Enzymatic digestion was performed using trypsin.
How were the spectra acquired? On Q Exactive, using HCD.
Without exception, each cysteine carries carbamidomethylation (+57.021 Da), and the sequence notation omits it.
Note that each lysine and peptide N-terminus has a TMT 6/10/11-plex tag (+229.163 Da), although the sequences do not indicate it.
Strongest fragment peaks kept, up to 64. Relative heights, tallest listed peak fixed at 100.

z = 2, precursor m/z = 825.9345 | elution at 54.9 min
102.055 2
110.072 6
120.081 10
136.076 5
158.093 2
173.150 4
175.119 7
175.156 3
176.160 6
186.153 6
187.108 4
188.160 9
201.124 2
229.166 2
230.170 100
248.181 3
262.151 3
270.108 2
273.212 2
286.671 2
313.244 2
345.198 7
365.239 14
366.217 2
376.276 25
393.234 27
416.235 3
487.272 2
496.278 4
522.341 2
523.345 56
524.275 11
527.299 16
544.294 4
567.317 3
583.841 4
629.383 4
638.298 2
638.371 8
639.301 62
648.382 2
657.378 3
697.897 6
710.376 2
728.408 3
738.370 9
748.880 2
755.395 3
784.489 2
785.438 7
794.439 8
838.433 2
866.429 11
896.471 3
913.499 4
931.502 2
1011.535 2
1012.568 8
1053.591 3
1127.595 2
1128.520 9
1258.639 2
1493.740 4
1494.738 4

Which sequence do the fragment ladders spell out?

For the precursor at m/z 825.9345 in charge state 2+, the neutral mass is 1649.854 Da.

y ions in order from the C-terminus, measured from water plus a proton (19.018):
y1 376.276: +357.258 = K(+229.16)
y2 523.345: +147.069 = F
y3 638.371: +115.026 = D
y4 785.438: +147.067 = F
y5 913.499: +128.061 = Q
y6 1012.568: +99.069 = V
y7 1127.595: +115.027 = D
y8 1258.639: +131.044 = M
Remainder from the last y ion to MH+: 392.22 = Y with the terminal +229.16

b fragments, read from the N-terminus, starting with one proton (1.007):
b1 393.234: +392.227 = Y with the terminal +229.16
b2 524.275: +131.041 = M
b3 639.301: +115.026 = D
b4 738.370: +99.069 = V
b5 866.429: +128.059 = Q
b7 1128.520: +262.091 = a gap that could be D + F, or M + M
MH+ less water exceeds the last b ion by 504.33, corresponding to a gap that could be F + K(+229.16)

Match: YMDVQFDFK, calculated mass 1649.853 Da.

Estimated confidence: 99%
Fragment assignments: 376.276 (y1), 523.345 (y2), 638.371 (y3), 785.438 (y4), 913.499 (y5), 1012.568 (y6), 1127.595 (y7), 1258.639 (y8), 393.234 (b1), 524.275 (b2), 639.301 (b3), 738.370 (b4), 866.429 (b5), 1128.520 (b7), 896.471 (y5-NH3), 365.239 (a1), 496.278 (a2), 710.376 (a4), 838.433 (a5), 120.081 (F immonium), 136.076 (Y immonium), 230.170 (whole tag)